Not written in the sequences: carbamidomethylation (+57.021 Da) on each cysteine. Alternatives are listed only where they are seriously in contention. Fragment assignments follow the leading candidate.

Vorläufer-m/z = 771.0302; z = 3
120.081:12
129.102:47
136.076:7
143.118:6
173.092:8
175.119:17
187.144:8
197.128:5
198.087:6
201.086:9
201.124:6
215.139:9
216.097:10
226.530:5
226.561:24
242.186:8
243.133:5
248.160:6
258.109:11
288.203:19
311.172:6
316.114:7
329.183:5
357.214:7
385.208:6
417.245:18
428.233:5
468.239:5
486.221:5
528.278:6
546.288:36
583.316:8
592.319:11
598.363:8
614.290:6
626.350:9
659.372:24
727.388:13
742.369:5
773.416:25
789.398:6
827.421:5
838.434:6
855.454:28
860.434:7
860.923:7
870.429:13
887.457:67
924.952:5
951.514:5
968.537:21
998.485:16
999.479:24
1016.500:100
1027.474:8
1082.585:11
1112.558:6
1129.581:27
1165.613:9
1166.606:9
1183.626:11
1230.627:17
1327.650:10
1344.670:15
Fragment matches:
immonium F 120.081
y1-H2O 129.102
a2 173.092
b2 201.086
y2 248.160
b3 316.114
y14++ 789.398
y16++ 860.434
y17++ 924.952
y18++ 998.485
Ranking:
#1 AEDFEAAMAGLDDRLSELETK: highly likely
Modified residues: none
Calculated mass: 2310.0686 Da
Precursor error: +0.1 ppm
Matched intensity: 14%
Cleavages seen: 6 of 20
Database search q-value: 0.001
Taxon: Fervidobacterium pennivorans
Neutral mass: 2310.069 Da
Specificity: one end was not made by the enzyme
Order not fixed by the main ion series: A1-E2, M8-E19, T20-K21

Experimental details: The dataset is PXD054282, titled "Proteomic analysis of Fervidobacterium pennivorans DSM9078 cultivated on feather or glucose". Organism of origin: Fervidobacterium pennivorans DSM 9078. Recorded for this sample: strain: DSM 9078; genome: CP003260. The proteins underwent trypsin digestion. Data were collected on Orbitrap Exploris 480.